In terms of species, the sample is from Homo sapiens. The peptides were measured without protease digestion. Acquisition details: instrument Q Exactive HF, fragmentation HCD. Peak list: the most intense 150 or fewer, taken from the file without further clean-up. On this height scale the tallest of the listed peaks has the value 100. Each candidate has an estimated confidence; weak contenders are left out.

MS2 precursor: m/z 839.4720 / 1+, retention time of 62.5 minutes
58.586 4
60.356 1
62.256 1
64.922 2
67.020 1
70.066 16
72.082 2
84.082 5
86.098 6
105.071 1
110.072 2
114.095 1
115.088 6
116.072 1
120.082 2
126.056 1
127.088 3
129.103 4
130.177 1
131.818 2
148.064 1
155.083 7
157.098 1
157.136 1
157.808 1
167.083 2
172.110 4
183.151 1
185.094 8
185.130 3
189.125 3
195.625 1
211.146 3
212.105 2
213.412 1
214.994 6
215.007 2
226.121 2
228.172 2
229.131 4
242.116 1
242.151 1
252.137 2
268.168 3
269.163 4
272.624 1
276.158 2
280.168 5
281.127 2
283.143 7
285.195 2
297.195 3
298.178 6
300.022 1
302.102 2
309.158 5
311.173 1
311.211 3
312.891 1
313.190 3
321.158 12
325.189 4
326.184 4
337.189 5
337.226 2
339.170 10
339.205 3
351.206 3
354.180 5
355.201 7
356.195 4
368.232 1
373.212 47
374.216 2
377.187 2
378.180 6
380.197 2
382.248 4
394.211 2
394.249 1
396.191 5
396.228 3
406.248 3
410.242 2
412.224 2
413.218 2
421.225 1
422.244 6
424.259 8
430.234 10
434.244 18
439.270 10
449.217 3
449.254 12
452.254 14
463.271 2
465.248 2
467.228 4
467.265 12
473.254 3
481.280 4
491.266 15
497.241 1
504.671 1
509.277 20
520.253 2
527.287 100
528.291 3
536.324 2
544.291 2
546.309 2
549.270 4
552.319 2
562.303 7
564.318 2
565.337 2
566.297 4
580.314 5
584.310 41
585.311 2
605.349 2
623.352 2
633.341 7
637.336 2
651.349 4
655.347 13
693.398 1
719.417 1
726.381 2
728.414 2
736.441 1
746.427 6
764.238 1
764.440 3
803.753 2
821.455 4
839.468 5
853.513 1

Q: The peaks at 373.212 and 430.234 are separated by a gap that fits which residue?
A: The observed gap, 57.022, agrees with the residue mass of glycine (G), 57.021.

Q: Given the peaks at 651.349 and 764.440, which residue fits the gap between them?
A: The separation is 113.091, consistent with leucine or isoleucine (L/I) at residue mass 113.084.

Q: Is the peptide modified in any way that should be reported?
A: No, nothing to report.

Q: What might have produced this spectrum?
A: LAAGPGPSLG
Est. probability: 0.99

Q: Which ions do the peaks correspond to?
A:
| m/z | ion |
|---|---|
| 527.29 | y6+ |
| 373.21 | y4+ |
| 584.31 | y7+ |
| 509.28 | y6-H2O+ |
| 70.07 | imm P |
| 452.25 | int(PGPSL) |
| 655.35 | y8+ |
| 467.27 | b6+ |
| 449.25 | b6-H2O+ |
| 430.23 | y5+ |
| 439.27 | a6+ |
| 339.17 | int(PGPS) |
| 185.09 | int(PS) |
| 155.08 | int(GP) |
| 355.20 | y4-H2O+ |
| 633.34 | b8-H2O+ |
| 283.14 | int(AGPG) |
| 86.10 | imm L/I |
| 298.18 | int(PSL) |
| 746.43 | b9-H2O+ |
| 309.16 | int(GPGP) |
| 280.17 | int(PSL-H2O) |
| 839.47 | parent+ |
| 382.25 | a5+ |
| 566.30 | y7-H2O+ |
| 821.46 | parent-H2O+ |
| 651.35 | b8+ |
| 185.13 | b2+ |
| 313.19 | b4+ |
| 528.29 | y6+ 13C |
| 189.13 | y2+ |
| 127.09 | int(GP-CO) |
| 764.44 | b9+ |
| 252.14 | int(PGP) |
| 276.16 | y3+ |
| 285.20 | a4+ |
| 637.34 | y8-H2O+ |
| 212.11 | int(GPG) |
| 546.31 | b7-H2O+ |
| 228.17 | a3+ |
| 226.12 | int(AGP) |
| 564.32 | b7+ |
| 412.22 | y5-H2O+ |
| 410.24 | b5+ |
| 167.08 | int(PS-H2O) |
| 585.31 | y7+ 13C |
| 536.32 | a7+ |
| 374.22 | y4+ 13C |
| 726.38 | y9+ |
| 623.35 | a8+ |
| 157.10 | int(PS-CO) |
| 242.12 | int(GPS) |
| 736.44 | a9+ |
| 157.14 | a2+ |

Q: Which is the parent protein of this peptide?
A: Insulin-like growth factor-binding protein 4 (IGFBP4, P22692), residues 12 to 21.

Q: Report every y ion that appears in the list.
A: y2, y3, y4, y5, y6, y7, y8 and y9.

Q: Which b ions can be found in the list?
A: b2, b4, b5, b6, b7, b8 and b9.

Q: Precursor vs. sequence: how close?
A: Calculation gives m/z 839.4621, hence an error of +11.7 ppm.